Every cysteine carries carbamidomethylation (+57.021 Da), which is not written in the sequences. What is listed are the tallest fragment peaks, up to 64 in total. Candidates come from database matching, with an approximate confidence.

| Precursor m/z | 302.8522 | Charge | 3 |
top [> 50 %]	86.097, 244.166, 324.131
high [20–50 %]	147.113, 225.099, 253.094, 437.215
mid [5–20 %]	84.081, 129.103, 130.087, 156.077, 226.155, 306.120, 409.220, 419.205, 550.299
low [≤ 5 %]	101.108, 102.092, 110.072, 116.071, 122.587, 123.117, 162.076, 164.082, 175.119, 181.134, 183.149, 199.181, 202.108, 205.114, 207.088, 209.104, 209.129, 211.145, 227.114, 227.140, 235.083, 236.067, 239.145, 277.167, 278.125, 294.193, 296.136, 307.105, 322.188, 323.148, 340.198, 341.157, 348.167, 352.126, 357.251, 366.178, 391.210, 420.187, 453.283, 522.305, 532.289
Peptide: N[+0.9840]HAILIPK
Estimated probability: 99%
Mods: deamidation on N1 | Backbone bonds with an ion: 6 of 7 | Measured neutral mass: 905.535 Da | Order taken from the database: N1-H2
Peak labels: 147.113 -> y1; 244.166 -> y2; 122.587 -> y2++; 357.251 -> y3; 253.094 -> b2; 324.131 -> b3; 437.215 -> b4; 550.299 -> b5; 129.103 -> y1-H2O; 130.087 -> y1-NH3; 226.155 -> y2-H2O; 227.140 -> y2-NH3; 235.083 -> b2-H2O; 236.067 -> b2-NH3; 306.120 -> b3-H2O; 307.105 -> b3-NH3; 419.205 -> b4-H2O; 420.187 -> b4-NH3; 532.289 -> b5-H2O; 225.099 -> a2; 296.136 -> a3; 409.220 -> a4; 522.305 -> a5; 183.149 -> int(IP-CO); 209.104 -> int(HA); 211.145 -> int(IP); 322.188 -> int(HAI); 84.081 -> imm K-NH3; 86.097 -> imm L/I; 101.108 -> imm K; 110.072 -> imm H

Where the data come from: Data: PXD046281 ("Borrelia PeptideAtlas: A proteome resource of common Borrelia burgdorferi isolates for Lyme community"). Sample organism: Borreliella burgdorferi. Conditions of this sample: run type: fraction series; strain: B31-5A4; extract: total proteome, high pH reversed-phase fractionation; fraction: fraction 4.